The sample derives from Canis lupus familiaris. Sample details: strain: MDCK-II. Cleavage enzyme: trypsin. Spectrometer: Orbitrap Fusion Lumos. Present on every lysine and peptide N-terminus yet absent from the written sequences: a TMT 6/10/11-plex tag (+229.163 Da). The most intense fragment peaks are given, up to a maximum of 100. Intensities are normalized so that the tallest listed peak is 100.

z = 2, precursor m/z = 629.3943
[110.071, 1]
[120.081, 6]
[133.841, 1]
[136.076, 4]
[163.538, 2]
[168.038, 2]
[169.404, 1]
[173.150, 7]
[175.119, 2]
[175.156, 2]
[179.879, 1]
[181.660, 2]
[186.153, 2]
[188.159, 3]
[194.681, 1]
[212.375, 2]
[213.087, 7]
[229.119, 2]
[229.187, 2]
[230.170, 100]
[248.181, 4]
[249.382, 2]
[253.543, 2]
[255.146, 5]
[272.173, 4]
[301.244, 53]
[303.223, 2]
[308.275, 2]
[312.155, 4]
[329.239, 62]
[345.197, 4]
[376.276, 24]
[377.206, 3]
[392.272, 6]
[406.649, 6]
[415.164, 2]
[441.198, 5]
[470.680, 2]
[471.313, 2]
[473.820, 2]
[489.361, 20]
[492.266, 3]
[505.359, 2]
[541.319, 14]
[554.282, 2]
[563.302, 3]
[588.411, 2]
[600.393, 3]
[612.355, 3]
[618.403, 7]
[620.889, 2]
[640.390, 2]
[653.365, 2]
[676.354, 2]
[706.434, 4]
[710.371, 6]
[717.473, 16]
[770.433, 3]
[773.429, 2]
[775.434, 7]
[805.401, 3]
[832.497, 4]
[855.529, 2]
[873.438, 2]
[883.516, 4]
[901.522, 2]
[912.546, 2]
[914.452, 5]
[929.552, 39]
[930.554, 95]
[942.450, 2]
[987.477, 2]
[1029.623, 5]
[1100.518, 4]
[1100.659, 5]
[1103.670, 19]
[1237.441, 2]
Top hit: VPDVELK (99%)
Mods: only the fixed ones | Error: -0.4 ppm | Measured neutral mass: 1256.774 Da
Marked peaks: intact tag (230.170), a1 (301.244), PDV internal (312.155), b1 (329.239), y1 (376.276), PDVE internal (441.198), y2 (489.361), b3 (541.319), PDVEL internal (554.282), y3-H2O (600.393), y3 (618.403), b4 (640.390), y4 (717.473), y5 (832.497), y6 (929.552)